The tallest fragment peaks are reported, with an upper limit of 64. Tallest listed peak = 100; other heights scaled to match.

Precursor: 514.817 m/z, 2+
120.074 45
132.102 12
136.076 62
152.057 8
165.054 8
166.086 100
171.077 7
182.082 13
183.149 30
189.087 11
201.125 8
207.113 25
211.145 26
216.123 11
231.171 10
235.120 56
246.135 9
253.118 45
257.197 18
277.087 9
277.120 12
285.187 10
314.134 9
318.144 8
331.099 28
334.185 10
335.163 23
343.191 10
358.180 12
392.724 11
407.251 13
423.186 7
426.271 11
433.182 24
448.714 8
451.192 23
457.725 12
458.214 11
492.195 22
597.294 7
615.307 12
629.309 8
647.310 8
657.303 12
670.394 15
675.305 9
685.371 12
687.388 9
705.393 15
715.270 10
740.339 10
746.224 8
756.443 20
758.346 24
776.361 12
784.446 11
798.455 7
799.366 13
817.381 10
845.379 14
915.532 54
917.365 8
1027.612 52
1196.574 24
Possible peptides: {"IPIM(+15.99)AKQVL": "good, 90%"}
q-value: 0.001; Source protein: AT-rich interactive domain-containing protein 3A (ARID3A, Q99856); Taxon: Homo sapiens; Stretches of unproven order: M4-K6
Matched peaks:
132.10: y(1)
183.15: a(2)
211.15: b(2)
231.17: y(2)
670.39: b(6)
705.39: y(6)
798.46: b(7)
915.53: y(8)

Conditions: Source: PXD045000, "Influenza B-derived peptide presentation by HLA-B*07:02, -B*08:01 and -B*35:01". Sample source (organism): Homo sapiens. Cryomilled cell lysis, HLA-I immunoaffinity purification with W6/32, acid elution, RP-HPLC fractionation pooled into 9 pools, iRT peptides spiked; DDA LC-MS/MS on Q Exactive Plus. The analysis was done without digesting the sample with a protease.